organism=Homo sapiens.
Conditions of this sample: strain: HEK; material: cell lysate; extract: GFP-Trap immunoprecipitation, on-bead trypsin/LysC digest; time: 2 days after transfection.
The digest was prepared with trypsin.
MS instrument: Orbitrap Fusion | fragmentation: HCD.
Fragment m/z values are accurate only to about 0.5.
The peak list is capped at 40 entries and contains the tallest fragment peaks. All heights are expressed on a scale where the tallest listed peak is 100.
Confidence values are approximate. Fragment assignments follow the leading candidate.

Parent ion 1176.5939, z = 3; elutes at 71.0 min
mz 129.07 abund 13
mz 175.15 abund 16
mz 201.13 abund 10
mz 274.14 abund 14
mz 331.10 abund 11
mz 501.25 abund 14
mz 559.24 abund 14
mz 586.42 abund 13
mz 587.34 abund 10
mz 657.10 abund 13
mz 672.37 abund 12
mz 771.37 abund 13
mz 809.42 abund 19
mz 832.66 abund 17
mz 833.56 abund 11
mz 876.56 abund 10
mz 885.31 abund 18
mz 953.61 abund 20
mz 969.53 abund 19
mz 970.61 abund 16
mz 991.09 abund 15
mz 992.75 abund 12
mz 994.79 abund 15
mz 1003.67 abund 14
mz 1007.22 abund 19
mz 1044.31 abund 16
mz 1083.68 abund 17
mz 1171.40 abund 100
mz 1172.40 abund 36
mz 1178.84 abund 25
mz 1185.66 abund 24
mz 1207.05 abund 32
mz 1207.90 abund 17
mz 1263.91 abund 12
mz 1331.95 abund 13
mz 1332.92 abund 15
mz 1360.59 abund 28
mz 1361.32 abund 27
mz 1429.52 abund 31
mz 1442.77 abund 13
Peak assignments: 175.15 -> y1, 501.25 -> y4, 832.66 -> y7, 969.53 -> y8, 1083.68 -> y9, 657.10 -> y11²⁺, 885.31 -> y15²⁺, 1207.05 -> y21²⁺, 1331.95 -> y23²⁺, 1360.59 -> y24²⁺, 559.24 -> b5, 672.37 -> b6, 809.42 -> b7, 1003.67 -> b9, 994.79 -> b18²⁺, 1044.31 -> b19²⁺, 201.13 -> a2, 833.56 -> y7 isotope
Likeliest peptide: DLSQDIHGHLGDIDQDVEVEKTNHFAIVNLR (0.99)
Chemical formula: C152H239N45O52
Share of listed intensity explained: 39%
Cleavages seen: 15 of 30
Neutral mass: 3526.760 Da
Residues the ladder does not order: D1-D5, G11-D16, V17-E18, K21-T22, F25-I27, V28-L30